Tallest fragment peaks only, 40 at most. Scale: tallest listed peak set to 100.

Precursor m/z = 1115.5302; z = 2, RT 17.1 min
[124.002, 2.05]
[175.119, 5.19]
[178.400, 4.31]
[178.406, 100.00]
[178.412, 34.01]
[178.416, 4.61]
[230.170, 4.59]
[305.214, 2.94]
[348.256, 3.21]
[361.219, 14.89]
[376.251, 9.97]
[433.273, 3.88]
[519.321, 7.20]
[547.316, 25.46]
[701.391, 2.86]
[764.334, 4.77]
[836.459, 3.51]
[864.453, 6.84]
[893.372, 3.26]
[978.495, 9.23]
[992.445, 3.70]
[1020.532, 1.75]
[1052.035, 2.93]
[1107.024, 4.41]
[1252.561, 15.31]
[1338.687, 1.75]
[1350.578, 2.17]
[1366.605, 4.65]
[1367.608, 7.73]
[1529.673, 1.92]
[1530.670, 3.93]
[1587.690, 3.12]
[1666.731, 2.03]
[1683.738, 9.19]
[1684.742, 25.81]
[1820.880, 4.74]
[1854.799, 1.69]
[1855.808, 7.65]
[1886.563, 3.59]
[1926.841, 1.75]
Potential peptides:
- (+304.21)-AGNPGYNPYVEC(+57.02)QDSVR - almost certain
Formula: C89[13C]7H145N25[15N]2O32S; Calculated mass: 2229.0445 Da; Error: +0.6 ppm; Explained intensity: 42%; Cleavages seen: 11 of 16; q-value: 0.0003; Protein match: Lipolysis-stimulated lipoprotein receptor (LSR, Q86X29); Protein's organism: Homo sapiens
Annotated peaks:
y1 175.119
intact tag 305.214
a1 348.256
y3 361.219
b1 376.251
b2 433.273
a3 519.321
b3 547.316
b5 701.391
y6 764.334
a6 836.459
b6 864.453
y7 893.372
b7 978.495
y8 992.445
parent-NH3++ 1107.024
y10 1252.561
y11 1366.605
y11 isotope 1367.608
y12 1529.673
y14 1683.738
y16 1854.799

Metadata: Organism: Homo sapiens. The peptides come from proteins digested with trypsin. Peptides were fragmented with HCD and the spectra were recorded on Orbitrap Fusion Lumos.